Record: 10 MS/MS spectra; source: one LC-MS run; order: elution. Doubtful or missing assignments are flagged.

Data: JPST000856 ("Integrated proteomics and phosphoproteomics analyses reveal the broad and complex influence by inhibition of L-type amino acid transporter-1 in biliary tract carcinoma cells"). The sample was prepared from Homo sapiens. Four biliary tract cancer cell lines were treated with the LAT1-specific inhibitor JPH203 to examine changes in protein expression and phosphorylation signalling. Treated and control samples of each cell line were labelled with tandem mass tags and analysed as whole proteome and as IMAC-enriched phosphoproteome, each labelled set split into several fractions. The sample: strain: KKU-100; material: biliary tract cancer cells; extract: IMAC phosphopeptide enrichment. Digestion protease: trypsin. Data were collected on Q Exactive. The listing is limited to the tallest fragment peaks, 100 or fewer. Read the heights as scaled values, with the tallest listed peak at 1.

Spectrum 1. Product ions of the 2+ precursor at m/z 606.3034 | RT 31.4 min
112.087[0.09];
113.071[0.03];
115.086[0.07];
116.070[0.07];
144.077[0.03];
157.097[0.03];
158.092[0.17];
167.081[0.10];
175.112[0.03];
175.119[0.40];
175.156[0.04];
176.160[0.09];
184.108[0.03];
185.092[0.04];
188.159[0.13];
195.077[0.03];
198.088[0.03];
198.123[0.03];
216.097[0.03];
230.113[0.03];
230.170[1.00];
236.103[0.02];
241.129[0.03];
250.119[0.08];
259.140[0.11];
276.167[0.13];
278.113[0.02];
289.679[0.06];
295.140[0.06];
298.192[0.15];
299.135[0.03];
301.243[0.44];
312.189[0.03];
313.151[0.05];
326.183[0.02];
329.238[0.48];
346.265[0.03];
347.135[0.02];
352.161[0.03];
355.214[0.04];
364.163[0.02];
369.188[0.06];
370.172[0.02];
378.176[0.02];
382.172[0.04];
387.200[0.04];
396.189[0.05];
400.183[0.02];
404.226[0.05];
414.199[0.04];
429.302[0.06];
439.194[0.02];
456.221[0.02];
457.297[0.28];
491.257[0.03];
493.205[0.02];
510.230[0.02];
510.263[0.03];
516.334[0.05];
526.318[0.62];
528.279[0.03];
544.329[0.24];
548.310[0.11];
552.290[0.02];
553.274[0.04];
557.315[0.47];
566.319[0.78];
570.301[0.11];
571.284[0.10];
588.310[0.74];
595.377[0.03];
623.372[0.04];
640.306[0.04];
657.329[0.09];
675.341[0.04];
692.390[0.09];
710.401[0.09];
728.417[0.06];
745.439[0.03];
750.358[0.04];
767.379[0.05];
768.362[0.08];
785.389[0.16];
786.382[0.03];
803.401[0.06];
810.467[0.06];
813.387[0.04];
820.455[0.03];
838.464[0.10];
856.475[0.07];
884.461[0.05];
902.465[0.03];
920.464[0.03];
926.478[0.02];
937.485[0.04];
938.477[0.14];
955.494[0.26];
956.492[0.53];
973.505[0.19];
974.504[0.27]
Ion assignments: y(1) (175.119); y(2) (276.167); y(3) (404.226); y(4) (491.257); y(5) (588.310); b(1) (329.238); b(2) (457.297); y(1)-NH3 (158.092); y(2)-NH3 (259.140); y(3)-NH3 (387.200); y(5)-H2O (570.301); y(5)-NH3 (571.284); y(6)-H3PO4 (657.329); y(7)-H3PO4 (785.389); b(3)-H3PO4 (526.318); b(4)-H3PO4 (623.372); b(5)-H3PO4 (710.401); b(6)-H3PO4 (838.464); a(1) (301.243); a(2) (429.302); precursor-H3PO4(2+) (557.315); int(PS-CO) (157.097); int(PS-H2O) (167.081); int(PS) (185.092); int(SQ-H2O) (198.088); int(SQ) (216.097); int(QT) (230.113); int(PSQ-H2O) (295.140); int(PSQ) (313.151); int(PSQT) (414.199); R-NH3 immonium (112.087); tag ion (230.170)
Proposed sequence: [TMT6plex]-VQS[Phospho]PSQTR (confidence 0.99)
Modifications: a TMT 6/10/11-plex tag on the N-terminus and phosphorylation on S3

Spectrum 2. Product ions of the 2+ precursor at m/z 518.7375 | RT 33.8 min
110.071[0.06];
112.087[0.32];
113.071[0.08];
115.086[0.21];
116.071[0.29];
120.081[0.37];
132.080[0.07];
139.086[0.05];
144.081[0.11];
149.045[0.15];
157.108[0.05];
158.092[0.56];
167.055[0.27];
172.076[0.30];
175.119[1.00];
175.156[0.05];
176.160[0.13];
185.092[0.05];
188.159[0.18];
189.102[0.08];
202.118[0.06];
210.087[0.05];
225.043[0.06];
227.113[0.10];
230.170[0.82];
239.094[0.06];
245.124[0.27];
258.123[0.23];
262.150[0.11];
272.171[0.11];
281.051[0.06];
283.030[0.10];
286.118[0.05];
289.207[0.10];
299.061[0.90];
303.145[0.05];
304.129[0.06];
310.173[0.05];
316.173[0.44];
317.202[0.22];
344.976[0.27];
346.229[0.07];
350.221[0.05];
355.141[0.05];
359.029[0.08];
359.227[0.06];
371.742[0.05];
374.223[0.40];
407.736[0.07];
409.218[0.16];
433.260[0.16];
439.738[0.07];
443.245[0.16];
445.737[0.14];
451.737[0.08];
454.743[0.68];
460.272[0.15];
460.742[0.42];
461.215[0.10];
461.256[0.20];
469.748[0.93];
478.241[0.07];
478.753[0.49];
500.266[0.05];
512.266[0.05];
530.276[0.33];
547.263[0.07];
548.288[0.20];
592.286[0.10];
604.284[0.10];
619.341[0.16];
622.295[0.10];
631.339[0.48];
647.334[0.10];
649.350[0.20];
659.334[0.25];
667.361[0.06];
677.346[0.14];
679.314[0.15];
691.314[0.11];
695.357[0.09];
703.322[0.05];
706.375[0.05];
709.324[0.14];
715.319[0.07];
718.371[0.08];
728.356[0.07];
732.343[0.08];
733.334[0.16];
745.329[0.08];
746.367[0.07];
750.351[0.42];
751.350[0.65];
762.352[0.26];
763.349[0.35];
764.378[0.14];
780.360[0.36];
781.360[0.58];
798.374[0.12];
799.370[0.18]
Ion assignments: y(1) (175.119); y(2) (262.150); y(3) (409.218); b(1) (317.202); b(2) (374.223); b(3) (461.256); y(1)-H2O (157.108); y(1)-NH3 (158.092); y(2)-NH3 (245.124); y(4)-H3PO4 (478.241); y(6)-H3PO4 (622.295); b(3)-H2O (443.245); b(4)-H3PO4 (530.276); b(5)-H3PO4 (677.346); b(6)-H3PO4 (764.378); a(1) (289.207); a(2) (346.229); a(3) (433.260); precursor-H3PO4(2+) (469.748); R-NH3 immonium (112.087); F immonium (120.081); tag ion (230.170)
Proposed sequence: [TMT6plex]-SGSS[Phospho]FSR (confidence 0.90); or [TMT6plex]-SGSSFS[Phospho]R (confidence 0.05)
Same sequence; the site is what is uncertain.
Modifications: a TMT 6/10/11-plex tag on the N-terminus and phosphorylation on S4

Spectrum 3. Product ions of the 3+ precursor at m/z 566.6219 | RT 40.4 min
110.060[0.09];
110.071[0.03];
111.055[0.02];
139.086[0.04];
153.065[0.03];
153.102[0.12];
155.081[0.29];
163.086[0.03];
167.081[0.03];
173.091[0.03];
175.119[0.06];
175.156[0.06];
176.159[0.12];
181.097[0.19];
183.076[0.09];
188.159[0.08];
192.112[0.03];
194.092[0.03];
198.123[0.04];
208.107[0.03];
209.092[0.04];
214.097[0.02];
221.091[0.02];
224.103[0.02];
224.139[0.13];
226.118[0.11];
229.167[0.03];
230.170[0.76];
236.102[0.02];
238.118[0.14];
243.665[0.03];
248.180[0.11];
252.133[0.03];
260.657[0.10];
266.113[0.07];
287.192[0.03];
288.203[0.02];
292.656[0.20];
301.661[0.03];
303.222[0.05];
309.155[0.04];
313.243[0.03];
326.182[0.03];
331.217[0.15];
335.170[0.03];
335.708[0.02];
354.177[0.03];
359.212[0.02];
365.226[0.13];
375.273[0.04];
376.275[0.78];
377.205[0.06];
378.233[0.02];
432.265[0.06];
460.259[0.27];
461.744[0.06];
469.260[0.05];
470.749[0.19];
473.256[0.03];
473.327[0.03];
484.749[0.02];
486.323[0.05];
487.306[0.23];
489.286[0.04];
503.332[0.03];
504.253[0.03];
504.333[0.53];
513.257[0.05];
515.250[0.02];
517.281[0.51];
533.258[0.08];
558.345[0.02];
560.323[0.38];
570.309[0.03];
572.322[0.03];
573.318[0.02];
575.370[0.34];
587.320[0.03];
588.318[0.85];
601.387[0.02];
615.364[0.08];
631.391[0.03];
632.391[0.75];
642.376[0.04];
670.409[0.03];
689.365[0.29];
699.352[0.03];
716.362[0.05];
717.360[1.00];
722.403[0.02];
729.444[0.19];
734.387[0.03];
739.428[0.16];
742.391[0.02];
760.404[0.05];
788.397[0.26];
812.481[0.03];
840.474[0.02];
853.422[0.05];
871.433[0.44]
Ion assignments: y(1) (376.275); y(2) (504.333); y(3) (575.370); y(4) (632.391); y(5) (729.444); y(5)(2+) (365.226); b(1) (331.217); b(2) (460.259); b(3) (517.281); b(4) (588.318); b(5) (717.360); b(6) (788.397); y(2)-H2O (486.323); y(2)-NH3 (487.306); y(3)-NH3 (558.345); y(4)-NH3 (615.364); y(6)-H3PO4 (812.481); b(4)-H2O (570.309); b(5)-H2O (699.352); b(7)-H3PO4 (871.433); a(1) (303.222); a(2) (432.265); a(3) (489.286); a(4) (560.323); a(5) (689.365); a(6) (760.404); int(PG) (155.081); int(PGA) (226.118); int(PGAQ) (354.177); tag ion (230.170)
Proposed sequence: [TMT6plex]-TEGAEAT[Phospho]PGAQK[TMT6plex] (confidence 0.99)
Modifications: a TMT 6/10/11-plex tag on the N-terminus, phosphorylation on T7 and a TMT 6/10/11-plex tag on K12

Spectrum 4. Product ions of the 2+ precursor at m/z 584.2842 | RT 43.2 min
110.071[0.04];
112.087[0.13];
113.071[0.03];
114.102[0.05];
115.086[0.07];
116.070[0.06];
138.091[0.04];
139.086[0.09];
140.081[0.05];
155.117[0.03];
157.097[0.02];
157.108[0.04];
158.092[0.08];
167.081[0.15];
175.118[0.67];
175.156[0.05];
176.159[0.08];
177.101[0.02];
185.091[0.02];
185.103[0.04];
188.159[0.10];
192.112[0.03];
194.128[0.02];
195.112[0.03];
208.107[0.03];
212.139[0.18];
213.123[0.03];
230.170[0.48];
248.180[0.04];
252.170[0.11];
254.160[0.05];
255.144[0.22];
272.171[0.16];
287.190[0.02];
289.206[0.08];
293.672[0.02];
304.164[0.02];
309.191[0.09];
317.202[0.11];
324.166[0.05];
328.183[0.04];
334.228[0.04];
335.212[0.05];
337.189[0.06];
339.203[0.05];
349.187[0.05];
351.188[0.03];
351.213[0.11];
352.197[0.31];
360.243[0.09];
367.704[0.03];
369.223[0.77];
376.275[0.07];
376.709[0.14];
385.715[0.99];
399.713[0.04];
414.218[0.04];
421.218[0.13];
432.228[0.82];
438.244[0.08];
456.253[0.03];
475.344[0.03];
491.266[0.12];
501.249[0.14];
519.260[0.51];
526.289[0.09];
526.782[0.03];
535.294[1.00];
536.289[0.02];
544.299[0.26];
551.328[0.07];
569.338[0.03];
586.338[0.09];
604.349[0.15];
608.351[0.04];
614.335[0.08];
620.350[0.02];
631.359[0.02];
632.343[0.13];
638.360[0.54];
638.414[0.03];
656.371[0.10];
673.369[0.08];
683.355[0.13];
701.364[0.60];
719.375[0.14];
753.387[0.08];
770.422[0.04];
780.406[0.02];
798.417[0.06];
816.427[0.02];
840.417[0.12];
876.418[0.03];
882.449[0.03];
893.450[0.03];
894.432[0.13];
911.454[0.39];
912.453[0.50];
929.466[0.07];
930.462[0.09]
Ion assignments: y(1) (175.118); y(2) (272.171); y(3) (369.223); b(1) (317.202); b(2) (432.228); b(3) (519.260); b(4) (632.343); y(1)-H2O (157.108); y(1)-NH3 (158.092); y(2)-H2O (254.160); y(2)-NH3 (255.144); y(3)-H2O (351.213); y(3)-NH3 (352.197); y(4)-H3PO4 (438.244); y(5)-H3PO4 (551.328); y(6)-H3PO4 (638.360); y(7)-H3PO4 (753.387); b(2)-H2O (414.218); b(3)-H2O (501.249); b(4)-H2O (614.335); b(5)-H3PO4 (701.364); b(6)-H3PO4 (798.417); a(1) (289.206); a(3) (491.266); a(4) (604.349); precursor-H3PO4(2+) (535.294); int(PP) (195.112); R-NH3 immonium (112.087); tag ion (230.170)
Proposed sequence: [TMT6plex]-SDSLS[Phospho]PPR (confidence 0.99)
Modifications: a TMT 6/10/11-plex tag on the N-terminus and phosphorylation on S5

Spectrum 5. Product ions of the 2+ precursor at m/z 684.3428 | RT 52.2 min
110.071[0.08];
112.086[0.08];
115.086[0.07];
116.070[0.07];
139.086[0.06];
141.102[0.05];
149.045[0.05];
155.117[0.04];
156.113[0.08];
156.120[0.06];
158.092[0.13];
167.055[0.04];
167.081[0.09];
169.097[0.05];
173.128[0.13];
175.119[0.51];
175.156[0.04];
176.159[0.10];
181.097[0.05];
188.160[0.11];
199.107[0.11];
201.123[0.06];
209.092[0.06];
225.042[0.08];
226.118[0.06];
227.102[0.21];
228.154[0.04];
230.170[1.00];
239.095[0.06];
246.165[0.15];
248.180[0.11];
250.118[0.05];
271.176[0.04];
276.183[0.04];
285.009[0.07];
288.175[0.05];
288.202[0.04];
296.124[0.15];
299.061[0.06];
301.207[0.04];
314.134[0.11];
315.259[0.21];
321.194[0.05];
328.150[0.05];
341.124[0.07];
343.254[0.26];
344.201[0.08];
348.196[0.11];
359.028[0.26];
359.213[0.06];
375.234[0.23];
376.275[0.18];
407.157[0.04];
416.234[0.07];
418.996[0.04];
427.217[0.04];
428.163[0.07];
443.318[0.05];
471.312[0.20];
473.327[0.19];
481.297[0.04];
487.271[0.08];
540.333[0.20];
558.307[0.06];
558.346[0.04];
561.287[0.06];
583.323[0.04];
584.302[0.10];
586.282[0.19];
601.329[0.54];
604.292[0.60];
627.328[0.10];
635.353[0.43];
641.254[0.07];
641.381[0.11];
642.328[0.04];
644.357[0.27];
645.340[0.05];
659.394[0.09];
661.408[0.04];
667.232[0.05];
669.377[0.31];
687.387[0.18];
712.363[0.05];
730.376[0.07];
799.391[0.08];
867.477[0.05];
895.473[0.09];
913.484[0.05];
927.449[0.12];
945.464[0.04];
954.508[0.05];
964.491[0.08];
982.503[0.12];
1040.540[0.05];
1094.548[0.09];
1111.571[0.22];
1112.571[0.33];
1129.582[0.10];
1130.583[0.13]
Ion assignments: y(1) (175.119); y(2) (288.202); y(3) (375.234); y(5) (601.329); y(6) (730.376); b(1) (343.254); b(2) (471.312); y(1)-NH3 (158.092); y(2)-NH3 (271.176); y(5)-H2O (583.323); y(5)-NH3 (584.302); y(6)-H2O (712.363); y(7)-H3PO4 (799.391); y(8)-H3PO4 (927.449); b(3)-H3PO4 (540.333); b(4)-H3PO4 (669.377); b(6)-H3PO4 (895.473); b(7)-H3PO4 (982.503); a(1) (315.259); a(2) (443.318); precursor-H3PO4(2+) (635.353); int(PES-H2O) (296.124); int(PES) (314.134); int(PESI) (427.217); R-NH3 immonium (112.086); tag ion (230.170)
Proposed sequence: [TMT6plex]-LQS[Phospho]EPESIR (confidence 0.99)
Modifications: a TMT 6/10/11-plex tag on the N-terminus and phosphorylation on S3

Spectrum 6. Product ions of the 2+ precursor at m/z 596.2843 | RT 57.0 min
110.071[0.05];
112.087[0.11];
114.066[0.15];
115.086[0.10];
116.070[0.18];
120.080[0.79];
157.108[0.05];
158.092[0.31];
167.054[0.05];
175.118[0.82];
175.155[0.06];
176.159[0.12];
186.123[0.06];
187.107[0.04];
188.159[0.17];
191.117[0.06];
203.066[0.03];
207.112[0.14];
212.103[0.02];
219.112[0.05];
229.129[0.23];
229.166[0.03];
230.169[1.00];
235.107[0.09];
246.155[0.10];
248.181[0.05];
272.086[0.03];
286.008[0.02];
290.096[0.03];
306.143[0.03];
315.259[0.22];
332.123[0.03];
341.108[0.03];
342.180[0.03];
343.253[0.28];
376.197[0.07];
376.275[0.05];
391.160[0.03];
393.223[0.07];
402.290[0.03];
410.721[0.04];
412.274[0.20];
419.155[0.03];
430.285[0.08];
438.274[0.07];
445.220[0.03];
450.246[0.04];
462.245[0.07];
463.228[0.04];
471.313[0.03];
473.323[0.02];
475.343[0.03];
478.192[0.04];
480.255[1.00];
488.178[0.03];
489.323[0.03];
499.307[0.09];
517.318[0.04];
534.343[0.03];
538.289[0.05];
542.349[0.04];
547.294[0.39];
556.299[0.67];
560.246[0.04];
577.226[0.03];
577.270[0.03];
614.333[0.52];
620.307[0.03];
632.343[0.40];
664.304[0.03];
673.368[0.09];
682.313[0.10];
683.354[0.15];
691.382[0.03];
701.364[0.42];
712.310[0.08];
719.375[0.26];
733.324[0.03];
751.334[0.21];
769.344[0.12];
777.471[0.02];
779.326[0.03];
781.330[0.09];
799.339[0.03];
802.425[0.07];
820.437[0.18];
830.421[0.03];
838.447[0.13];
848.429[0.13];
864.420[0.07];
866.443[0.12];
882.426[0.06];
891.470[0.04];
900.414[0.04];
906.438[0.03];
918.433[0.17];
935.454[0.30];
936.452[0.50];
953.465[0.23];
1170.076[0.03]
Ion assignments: y(1) (175.118); y(2) (246.155); y(3) (393.223); y(4) (480.255); y(6) (682.313); b(1) (343.253); b(4) (712.310); b(5) (799.339); y(1)-H2O (157.108); y(1)-NH3 (158.092); y(2)-NH3 (229.129); y(3)-NH3 (376.197); y(4)-H2O (462.245); y(4)-NH3 (463.228); y(5)-H2O (577.270); y(6)-H2O (664.304); y(7)-H3PO4 (751.334); b(2)-H3PO4 (412.274); b(3)-H3PO4 (499.307); b(4)-H3PO4 (614.333); b(5)-H3PO4 (701.364); b(5)-H2O (781.330); b(6)-H3PO4 (848.429); a(1) (315.259); precursor-H3PO4(2+) (547.294); int(FA-CO) (191.117); int(SD) (203.066); int(SF-CO) (207.112); int(FA) (219.112); int(SF) (235.107); int(SDS-H2O) (272.086); int(SDS) (290.096); int(SFA) (306.143); R-NH3 immonium (112.087); F immonium (120.080); tag ion (230.169)
Proposed sequence: [TMT6plex]-LS[Phospho]SDSFAR (confidence 0.80); or [TMT6plex]-LSS[Phospho]DSFAR (confidence 0.20)
Same sequence; the site is what is uncertain.

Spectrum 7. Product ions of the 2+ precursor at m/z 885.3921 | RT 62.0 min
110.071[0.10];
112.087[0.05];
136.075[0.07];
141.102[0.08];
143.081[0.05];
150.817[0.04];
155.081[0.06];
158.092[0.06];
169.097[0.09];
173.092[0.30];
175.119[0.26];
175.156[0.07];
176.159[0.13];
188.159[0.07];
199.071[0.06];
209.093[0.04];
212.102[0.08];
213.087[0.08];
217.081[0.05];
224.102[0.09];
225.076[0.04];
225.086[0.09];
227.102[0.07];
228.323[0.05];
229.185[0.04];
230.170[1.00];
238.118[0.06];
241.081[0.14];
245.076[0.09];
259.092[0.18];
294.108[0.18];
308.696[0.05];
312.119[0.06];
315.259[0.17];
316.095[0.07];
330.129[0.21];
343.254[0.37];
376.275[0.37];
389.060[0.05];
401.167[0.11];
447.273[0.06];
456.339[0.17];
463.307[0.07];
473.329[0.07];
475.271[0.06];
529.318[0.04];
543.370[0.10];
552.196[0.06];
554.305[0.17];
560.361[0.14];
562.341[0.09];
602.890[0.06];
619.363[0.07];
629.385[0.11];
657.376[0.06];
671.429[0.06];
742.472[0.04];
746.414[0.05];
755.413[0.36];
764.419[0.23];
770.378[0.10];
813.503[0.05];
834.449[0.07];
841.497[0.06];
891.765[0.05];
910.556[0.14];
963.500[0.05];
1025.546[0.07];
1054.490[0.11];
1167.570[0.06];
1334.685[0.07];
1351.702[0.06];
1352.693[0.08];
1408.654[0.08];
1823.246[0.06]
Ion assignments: y(1) (175.119); b(1) (343.254); b(2) (456.339); b(3) (543.370); b(4) (671.429); y(1)-NH3 (158.092); b(6)-H3PO4 (841.497); a(1) (315.259); R-NH3 immonium (112.087); tag ion (230.170)
Proposed sequence: [TMT6plex]-ILSQST[Phospho]DS[Phospho]LNM[Oxidation]R (confidence 0.50); or [TMT6plex]-ILSQS[Phospho]TDS[Phospho]LNM[Oxidation]R (confidence 0.45)
Same sequence; the site is what is uncertain.

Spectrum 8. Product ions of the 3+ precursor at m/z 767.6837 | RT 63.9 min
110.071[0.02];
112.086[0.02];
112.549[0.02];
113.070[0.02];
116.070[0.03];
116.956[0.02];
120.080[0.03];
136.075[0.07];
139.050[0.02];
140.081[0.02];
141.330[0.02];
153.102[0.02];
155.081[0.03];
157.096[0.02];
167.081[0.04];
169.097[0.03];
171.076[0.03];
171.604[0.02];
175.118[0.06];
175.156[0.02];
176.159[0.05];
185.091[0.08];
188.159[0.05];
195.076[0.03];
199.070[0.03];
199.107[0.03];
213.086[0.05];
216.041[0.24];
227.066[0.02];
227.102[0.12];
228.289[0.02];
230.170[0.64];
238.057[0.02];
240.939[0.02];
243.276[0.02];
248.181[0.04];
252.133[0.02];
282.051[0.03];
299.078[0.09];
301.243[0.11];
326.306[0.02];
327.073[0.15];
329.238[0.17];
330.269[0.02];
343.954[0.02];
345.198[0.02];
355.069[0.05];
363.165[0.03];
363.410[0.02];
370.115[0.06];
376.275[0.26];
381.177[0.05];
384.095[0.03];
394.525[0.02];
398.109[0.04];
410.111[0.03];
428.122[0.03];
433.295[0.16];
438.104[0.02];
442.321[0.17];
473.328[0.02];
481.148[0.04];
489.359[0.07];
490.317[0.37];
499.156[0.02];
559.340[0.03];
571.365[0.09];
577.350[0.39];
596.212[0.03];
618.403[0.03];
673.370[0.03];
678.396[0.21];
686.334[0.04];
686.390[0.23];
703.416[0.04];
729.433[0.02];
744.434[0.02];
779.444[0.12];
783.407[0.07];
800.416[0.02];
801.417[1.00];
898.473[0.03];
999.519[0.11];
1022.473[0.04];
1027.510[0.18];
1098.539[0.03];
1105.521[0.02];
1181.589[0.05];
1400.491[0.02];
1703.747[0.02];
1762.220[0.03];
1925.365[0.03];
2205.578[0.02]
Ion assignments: y(1) (376.275); y(2) (433.295); y(3) (490.317); y(4) (577.350); y(5) (678.396); y(6) (779.444); y(7) (1022.473); b(1) (329.238); b(2) (442.321); b(3) (571.365); b(4) (686.390); b(5) (801.417); b(6) (898.473); b(7) (1027.510); b(8) (1098.539); y(4)-H2O (559.340); b(5)-H2O (783.407); b(9)-H3PO4 (1181.589); a(1) (301.243); a(7) (999.519); int(DP-CO) (185.091); int(PE-CO) (199.107); int(DP) (213.086); int(PE) (227.102); Y immonium (136.075); Y(ph) immonium (216.041); tag ion (230.170)
Proposed sequence: [TMT6plex]-VLEDDPEAT[Phospho]Y[Phospho]TTSGGK[TMT6plex] (confidence 0.98)
Modifications: a TMT 6/10/11-plex tag on the N-terminus, phosphorylation on T9, phosphorylation on Y10 and a TMT 6/10/11-plex tag on K16

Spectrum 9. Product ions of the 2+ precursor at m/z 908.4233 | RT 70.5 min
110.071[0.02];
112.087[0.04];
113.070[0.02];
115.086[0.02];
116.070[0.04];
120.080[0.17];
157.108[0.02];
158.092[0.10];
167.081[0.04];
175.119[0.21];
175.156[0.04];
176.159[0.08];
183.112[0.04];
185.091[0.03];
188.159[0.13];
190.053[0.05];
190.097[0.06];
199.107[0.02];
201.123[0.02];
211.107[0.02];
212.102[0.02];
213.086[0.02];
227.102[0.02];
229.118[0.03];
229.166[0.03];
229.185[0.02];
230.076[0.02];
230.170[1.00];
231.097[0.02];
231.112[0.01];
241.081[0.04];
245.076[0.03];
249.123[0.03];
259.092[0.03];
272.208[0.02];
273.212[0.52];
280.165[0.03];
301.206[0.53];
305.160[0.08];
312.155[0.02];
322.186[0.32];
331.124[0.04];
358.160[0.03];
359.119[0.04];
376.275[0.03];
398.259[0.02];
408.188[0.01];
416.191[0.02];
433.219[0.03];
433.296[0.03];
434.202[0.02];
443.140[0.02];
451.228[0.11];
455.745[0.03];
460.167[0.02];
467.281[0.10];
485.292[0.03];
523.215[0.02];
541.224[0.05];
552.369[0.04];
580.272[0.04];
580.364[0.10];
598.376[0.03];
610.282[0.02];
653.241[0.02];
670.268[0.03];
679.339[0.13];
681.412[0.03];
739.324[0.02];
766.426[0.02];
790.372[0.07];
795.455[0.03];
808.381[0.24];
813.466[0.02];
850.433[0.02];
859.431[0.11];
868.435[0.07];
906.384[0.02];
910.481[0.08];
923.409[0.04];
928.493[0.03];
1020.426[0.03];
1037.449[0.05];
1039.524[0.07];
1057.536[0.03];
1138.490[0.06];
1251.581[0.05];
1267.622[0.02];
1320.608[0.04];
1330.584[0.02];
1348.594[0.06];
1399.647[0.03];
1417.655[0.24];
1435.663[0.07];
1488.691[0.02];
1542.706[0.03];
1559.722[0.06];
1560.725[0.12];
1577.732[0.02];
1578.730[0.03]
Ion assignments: y(1) (175.119); y(2) (322.186); y(3) (451.228); y(4) (580.272); y(5) (679.339); y(6) (808.381); y(7) (923.409); y(8) (1037.449); y(9) (1138.490); y(10) (1251.581); b(1) (301.206); b(2) (398.259); y(1)-H2O (157.108); y(1)-NH3 (158.092); y(2)-NH3 (305.160); y(3)-H2O (433.219); y(3)-NH3 (434.202); y(6)-H2O (790.372); y(7)-NH3 (906.384); y(8)-NH3 (1020.426); y(11)-H3PO4 (1320.608); y(12)-H3PO4 (1417.655); b(3)-H3PO4 (467.281); b(4)-H3PO4 (580.364); b(5)-H3PO4 (681.412); b(6)-H3PO4 (795.455); b(7)-H3PO4 (910.481); b(8)-H3PO4 (1039.524); b(10)-H3PO4 (1267.622); b(10)-NH3 (1348.594); a(1) (273.212); precursor-H3PO4(2+) (859.431); int(EV-CO) (201.123); int(EV-H2O) (211.107); int(EV) (229.118); int(ND) (230.076); int(EE-CO) (231.097); int(EE-H2O) (241.081); int(DE) (245.076); int(EE) (259.092); int(TND) (331.124); int(EVE) (358.160); int(NDE) (359.119); int(TNDE) (460.167); R-NH3 immonium (112.087); F immonium (120.080); tag ion (230.170)
Proposed sequence: [TMT6plex]-APS[Phospho]LTNDEVEEFR (confidence 0.90); or [TMT6plex]-APSLT[Phospho]NDEVEEFR (confidence 0.10)
Same sequence; the site is what is uncertain.
Modifications: a TMT 6/10/11-plex tag on the N-terminus and phosphorylation on S3

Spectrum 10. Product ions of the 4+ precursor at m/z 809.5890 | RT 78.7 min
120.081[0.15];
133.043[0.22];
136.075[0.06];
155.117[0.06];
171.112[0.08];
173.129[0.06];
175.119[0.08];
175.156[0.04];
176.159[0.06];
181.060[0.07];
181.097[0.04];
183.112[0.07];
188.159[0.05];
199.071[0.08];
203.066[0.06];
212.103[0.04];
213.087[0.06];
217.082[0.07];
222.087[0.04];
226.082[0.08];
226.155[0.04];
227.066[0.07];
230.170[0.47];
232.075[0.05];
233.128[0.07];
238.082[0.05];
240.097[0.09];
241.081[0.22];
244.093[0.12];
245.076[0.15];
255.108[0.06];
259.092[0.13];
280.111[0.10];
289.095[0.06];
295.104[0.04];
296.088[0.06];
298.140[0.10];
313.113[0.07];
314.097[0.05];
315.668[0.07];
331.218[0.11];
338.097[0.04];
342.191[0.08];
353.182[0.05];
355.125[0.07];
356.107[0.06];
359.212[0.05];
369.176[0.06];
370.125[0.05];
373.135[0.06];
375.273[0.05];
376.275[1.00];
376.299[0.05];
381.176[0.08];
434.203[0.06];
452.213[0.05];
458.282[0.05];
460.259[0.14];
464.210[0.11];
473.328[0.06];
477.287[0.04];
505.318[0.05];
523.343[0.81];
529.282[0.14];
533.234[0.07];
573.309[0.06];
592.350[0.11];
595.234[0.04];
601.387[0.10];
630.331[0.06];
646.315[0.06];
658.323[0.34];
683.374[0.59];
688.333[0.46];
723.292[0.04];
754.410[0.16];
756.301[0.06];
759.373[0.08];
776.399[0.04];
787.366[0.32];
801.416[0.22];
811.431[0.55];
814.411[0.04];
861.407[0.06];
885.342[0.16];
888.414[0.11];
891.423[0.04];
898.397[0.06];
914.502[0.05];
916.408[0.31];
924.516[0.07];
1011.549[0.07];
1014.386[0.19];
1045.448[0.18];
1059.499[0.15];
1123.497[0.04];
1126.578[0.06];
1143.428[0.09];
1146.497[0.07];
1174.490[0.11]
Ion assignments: y(1) (376.275); y(2) (523.343); y(3) (683.374); y(3)(2+) (342.191); y(4) (754.410); y(5) (811.431); y(6) (924.516); y(7) (1011.549); y(8) (1126.578); b(1) (331.218); b(2) (460.259); b(4) (756.301); b(5) (885.342); b(6) (1014.386); b(7) (1143.428); b(3)-H3PO4 (529.282); b(4)-H3PO4 (658.323); b(5)-H3PO4 (787.366); b(6)-H3PO4 (916.408); b(7)-H3PO4 (1045.448); b(8)-H3PO4 (1174.490); int(LG) (171.112); int(DS) (203.066); int(DE-CO) (217.082); int(EN-H2O) (226.082); int(DE-H2O) (227.066); int(AC[Carbamidomethyl]) (232.075); int(EE-H2O) (241.081); int(EN) (244.093); int(DE) (245.076); int(EE) (259.092); int(GAC[Carbamidomethyl]) (289.095); int(EEN-H2O) (355.125); int(EEN) (373.135); F immonium (120.081); C(cam) immonium (133.043); tag ion (230.170)
Proposed sequence: [TMT6plex]-TES[Phospho]EEEEENAS[Phospho]LDEQDSLGAC[Carbamidomethyl]FK[TMT6plex] (confidence 0.98)
Modifications: a TMT 6/10/11-plex tag on the N-terminus, phosphorylation on S3, phosphorylation on S11, carbamidomethylation on C21 and a TMT 6/10/11-plex tag on K23